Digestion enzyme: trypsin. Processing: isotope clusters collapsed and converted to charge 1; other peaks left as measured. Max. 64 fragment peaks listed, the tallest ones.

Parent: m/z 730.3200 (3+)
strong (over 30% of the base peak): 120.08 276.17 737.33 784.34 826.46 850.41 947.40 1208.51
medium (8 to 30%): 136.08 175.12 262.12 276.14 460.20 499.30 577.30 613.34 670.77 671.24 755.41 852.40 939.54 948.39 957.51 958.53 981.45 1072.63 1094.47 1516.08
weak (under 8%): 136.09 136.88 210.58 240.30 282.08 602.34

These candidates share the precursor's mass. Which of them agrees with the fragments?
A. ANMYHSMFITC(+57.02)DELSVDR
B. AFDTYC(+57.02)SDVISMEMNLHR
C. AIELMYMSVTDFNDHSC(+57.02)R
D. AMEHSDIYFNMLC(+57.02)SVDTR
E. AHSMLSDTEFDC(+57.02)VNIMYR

Selected: D, AMEHSDIYFNMLC(+57.02)SVDTR. The matched b and y ions number 2 for A, 1 for B, 2 for C, 11 for D and 2 for E.

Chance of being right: 99%
Fragment annotation: y(1) at 175.12 | y(2) at 276.17 | y(5) at 577.30 | y(6) at 737.33 | y(7) at 850.41 | y(8) at 981.45 | b(6) at 671.24 | b(7) at 784.34 | b(8) at 947.40 | b(9) at 1094.47 | b(10) at 1208.51 | b(16)-H2O^2 at 948.39 | FN internal at 262.12 | imm F at 120.08 | imm Y at 136.08